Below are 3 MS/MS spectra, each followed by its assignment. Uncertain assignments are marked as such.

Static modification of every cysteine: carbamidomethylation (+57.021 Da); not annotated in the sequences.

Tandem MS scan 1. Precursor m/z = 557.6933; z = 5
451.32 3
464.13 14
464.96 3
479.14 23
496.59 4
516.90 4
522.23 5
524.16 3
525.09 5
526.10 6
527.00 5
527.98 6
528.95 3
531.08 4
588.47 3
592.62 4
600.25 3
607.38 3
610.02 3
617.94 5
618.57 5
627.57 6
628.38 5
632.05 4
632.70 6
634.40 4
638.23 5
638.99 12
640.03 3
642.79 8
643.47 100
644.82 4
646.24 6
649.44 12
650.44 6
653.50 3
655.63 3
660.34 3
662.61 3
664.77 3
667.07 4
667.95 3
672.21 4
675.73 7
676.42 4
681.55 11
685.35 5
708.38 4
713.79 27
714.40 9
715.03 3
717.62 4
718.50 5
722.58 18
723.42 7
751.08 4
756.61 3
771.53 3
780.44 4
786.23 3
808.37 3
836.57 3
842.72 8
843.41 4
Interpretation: SKTSNKPLMIIHHLDECPHSQALK
How sure: probable, 90%
Modified residues: only the fixed ones | Explained intensity: 40% | Bond coverage: 6 of 23 | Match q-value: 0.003 | Protein: Anterior gradient protein 2 homolog (AGR2, O95994) | Precursor neutral mass: 2783.430 Da
Assignments:
780.44,y7
649.44,y11^2
479.14,y12^3
643.47,y16^3
681.55,y17^3
713.79,y18^3
842.72,b22^3 or y14^2

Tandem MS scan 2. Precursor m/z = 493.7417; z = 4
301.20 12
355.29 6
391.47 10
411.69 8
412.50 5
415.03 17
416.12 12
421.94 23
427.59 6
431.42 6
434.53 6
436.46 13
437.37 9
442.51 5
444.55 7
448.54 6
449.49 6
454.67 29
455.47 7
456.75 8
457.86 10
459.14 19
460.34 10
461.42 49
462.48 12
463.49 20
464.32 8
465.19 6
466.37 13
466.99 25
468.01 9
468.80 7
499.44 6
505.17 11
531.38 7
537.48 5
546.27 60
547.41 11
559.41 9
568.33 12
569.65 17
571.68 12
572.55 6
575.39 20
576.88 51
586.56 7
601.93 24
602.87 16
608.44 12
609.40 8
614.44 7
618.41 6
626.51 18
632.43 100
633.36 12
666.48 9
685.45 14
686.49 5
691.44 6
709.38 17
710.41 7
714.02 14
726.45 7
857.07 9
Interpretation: EYMEEEIPKNYSIAQK
How sure: possible, 50%
Alternative assignments: VSQTETGSWSAETAPGVHK - unlikely, 20%; none of these - unlikely, 30%
Precursor neutral mass: 1970.938 Da
Assignments (first sequence):
459.14,y4
546.27,y5
709.38,y6
575.39,b9^2
632.43,b10^2
714.02,b11^2
547.41,y5 13C

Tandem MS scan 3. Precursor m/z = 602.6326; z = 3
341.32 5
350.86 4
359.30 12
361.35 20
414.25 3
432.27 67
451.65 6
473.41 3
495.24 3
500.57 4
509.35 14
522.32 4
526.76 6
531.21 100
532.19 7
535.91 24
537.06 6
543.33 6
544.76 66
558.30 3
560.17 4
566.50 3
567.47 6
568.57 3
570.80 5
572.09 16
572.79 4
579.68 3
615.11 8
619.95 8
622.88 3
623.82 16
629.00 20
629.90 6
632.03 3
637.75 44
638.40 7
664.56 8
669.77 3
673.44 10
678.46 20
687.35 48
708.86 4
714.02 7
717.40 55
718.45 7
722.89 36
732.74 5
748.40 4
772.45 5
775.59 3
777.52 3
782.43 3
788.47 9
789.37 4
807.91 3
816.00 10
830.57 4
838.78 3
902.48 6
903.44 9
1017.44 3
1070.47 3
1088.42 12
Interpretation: YLCIPAADSPSQNLTR
How sure: probable, 90%
Modified residues: only the fixed ones | Explained intensity: 19% | Bond coverage: 3 of 15 | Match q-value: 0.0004 | Protein: Dual specificity protein phosphatase 22 (DUSP22, Q9NRW4) | Precursor neutral mass: 1804.876 Da
Assignments:
902.48,y8
1017.44,y9
509.35,y9^2
629.00,y12^2
619.95,y12-H2O^2
535.91,b10-H2O^2 or y10-H2O^2
544.76,y10^2 or b10^2
1088.42,b10 or y10

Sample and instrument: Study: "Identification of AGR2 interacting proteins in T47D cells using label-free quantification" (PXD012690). The material is from Homo sapiens. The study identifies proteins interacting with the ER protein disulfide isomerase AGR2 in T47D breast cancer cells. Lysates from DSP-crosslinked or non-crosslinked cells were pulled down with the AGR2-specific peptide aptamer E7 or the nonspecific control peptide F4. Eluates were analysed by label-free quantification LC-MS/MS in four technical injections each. Protease used: trypsin. Acquired on LTQ Orbitrap Velos with CID. Expect fragment mass errors of up to 0.5 m/z.